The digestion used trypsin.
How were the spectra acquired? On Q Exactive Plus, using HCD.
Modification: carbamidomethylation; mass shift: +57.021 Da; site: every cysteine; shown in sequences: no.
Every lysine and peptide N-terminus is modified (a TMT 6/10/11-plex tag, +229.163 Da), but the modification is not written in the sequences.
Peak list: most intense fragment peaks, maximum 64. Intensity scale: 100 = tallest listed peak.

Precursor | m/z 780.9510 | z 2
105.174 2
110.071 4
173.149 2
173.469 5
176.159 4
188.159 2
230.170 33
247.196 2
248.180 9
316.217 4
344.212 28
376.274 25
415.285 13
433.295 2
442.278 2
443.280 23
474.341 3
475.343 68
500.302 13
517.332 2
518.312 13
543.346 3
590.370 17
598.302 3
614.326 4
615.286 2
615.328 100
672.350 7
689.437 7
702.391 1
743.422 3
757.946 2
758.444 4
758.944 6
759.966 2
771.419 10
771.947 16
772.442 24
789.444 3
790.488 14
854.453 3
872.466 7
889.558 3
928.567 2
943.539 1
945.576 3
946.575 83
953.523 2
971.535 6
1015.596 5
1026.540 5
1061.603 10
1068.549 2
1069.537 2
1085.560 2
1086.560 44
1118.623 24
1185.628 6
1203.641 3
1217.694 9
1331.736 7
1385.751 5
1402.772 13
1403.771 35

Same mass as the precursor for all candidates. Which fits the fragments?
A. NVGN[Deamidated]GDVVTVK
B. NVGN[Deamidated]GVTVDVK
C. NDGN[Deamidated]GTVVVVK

B, which is NVGN[Deamidated]GVTVDVK. The b and y ions that match come to 14 for A, 20 for B and 6 for C.

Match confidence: 99%
Annotation:
- 230.170: cleaved tag
- 316.217: a1
- 344.212: b1
- 376.274: y1
- 415.285: a2
- 443.280: b2
- 475.343: y2
- 500.302: b3
- 590.370: y3
- 598.302: b4-NH3
- 615.328: b4
- 672.350: b5
- 689.437: y4
- 743.422: a6
- 771.419: b6
- 771.947: prec-H2O++
- 772.442: prec-NH3++
- 790.488: y5
- 854.453: b7-H2O
- 872.466: b7
- 889.558: y6
- 928.567: y7-H2O
- 943.539: a8
- 946.575: y7
- 953.523: b8-H2O
- 971.535: b8
- 1061.603: y8
- 1068.549: b9-H2O
- 1069.537: b9-NH3
- 1086.560: b9
- 1118.623: y9
- 1185.628: b10
- 1217.694: y10